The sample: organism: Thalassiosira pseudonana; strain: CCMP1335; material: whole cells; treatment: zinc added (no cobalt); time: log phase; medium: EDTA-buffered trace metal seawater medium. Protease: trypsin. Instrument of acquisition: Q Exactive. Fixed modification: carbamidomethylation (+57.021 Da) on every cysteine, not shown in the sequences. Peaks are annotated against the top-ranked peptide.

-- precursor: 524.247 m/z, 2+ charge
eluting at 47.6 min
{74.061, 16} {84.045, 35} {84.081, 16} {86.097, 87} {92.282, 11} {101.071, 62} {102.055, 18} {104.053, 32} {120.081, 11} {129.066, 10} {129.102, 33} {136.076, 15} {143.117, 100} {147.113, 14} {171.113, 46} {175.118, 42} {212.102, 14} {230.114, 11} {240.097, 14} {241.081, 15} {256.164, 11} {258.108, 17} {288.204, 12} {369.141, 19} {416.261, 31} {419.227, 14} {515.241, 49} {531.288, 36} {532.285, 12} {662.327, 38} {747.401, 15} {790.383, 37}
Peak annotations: 175.118 -> y(1); 288.204 -> y(2); 416.261 -> y(3); 531.288 -> y(4); 662.327 -> y(5); 790.383 -> y(6); 258.108 -> b(2); 240.097 -> b(2)-H2O; 241.081 -> b(2)-NH3; 369.141 -> b(3)-NH3; 101.071 -> a(1); 230.114 -> a(2); 515.241 -> prec-H2O²⁺; 84.045 -> Imm-E-H2O; 86.097 -> Imm-L/I; 102.055 -> Imm-E; 104.053 -> Imm-M
Proposed peptide: QEQMDQIR
Conf.: near certain
Next best: none close
Calculated mass: 1046.4815 Da; Explained intensity: 62%; Bonds covered: 6 of 7; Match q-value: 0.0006; Measured neutral mass: 1046.479 Da; Order not fixed by the main ion series: Q1-E2